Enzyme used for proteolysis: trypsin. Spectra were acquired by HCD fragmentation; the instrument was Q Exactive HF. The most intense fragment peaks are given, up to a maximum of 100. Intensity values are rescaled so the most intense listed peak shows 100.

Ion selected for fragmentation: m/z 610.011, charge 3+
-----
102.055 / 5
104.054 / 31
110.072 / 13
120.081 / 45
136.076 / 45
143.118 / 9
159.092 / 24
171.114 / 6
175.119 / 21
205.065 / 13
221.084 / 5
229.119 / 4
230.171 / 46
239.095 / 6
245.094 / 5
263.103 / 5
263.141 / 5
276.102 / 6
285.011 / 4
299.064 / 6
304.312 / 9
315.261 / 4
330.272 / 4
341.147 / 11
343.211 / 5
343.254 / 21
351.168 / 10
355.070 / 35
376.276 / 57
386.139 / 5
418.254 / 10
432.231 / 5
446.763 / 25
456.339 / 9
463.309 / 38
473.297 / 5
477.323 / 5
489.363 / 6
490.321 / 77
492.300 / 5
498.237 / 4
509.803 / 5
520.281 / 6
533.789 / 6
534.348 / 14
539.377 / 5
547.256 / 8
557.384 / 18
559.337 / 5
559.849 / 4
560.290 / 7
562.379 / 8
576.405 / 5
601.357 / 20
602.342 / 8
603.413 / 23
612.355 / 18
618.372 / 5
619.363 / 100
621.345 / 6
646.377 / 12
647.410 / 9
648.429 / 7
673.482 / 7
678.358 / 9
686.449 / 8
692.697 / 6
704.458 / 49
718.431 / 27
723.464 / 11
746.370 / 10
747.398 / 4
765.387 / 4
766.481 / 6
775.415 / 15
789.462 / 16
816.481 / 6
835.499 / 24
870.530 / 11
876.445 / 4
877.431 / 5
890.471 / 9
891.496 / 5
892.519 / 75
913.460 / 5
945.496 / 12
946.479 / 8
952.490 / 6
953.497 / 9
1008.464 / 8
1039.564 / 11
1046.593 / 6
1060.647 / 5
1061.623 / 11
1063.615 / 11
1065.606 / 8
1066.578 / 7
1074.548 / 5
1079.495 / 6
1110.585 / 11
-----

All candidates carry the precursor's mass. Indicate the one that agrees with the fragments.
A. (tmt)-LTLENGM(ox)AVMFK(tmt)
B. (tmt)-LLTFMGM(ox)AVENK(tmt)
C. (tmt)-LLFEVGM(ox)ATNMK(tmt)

The answer is B.

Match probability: 0.99
Annotated peaks:
y3 619.363
y2 490.321
b6 892.519
y1 376.276
b4 704.458
intact tag 230.171
Imm-F 120.081
Imm-M 104.054
y4 718.431
b5 835.499
b1 343.254
y3-H2O 601.357
b3 557.384
y5 789.462
internal GM(ox) 205.065
b7 1039.564
b8 1110.585
b2 456.339
internal AV-CO 143.118
b4-H2O 686.449
y3-NH3 602.342
b8-CH4SO 1046.593
internal GM(ox)A 276.102
internal AV 171.114
y2-NH3 473.297
Imm-E 102.055
b3-H2O 539.377
a1 315.261
internal VE 229.119